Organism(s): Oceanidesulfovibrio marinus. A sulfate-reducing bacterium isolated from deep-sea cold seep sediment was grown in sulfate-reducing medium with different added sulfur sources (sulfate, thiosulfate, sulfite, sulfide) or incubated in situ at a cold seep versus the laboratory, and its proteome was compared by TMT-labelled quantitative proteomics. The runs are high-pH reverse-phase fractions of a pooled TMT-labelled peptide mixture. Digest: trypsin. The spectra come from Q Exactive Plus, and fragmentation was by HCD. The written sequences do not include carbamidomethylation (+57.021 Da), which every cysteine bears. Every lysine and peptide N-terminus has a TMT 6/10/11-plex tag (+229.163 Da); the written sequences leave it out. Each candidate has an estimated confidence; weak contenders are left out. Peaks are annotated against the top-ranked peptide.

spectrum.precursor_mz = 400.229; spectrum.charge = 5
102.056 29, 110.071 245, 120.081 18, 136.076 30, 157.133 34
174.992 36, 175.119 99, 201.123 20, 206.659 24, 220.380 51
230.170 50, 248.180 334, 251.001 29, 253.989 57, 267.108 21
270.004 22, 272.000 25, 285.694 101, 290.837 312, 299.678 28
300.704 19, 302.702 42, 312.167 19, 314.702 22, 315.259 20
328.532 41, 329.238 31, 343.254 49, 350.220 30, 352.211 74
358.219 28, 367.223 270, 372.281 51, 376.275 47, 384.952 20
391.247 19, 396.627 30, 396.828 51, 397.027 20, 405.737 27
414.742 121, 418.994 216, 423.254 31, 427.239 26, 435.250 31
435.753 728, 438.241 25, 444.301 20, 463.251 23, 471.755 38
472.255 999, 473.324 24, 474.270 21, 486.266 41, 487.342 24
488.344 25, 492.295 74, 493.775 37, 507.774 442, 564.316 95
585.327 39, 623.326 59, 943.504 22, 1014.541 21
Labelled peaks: 102.056 -> imm(E) | 175.119 -> y1 | 230.170 -> tag ion | 315.259 -> a1 | 343.254 -> b1 | 396.828 -> parent-NH3^5 | 397.027 -> parent-NH3^5 M+1 | 414.742 -> y8++ | 463.251 -> y9-H2O++ | 472.255 -> y9++ | 507.774 -> y10++ | 564.316 -> y11++ | 943.504 -> y9 | 1014.541 -> y10
Sequence: LVADELLADQGNALGIR
How sure: 75%
Measured neutral mass: 1996.109 Da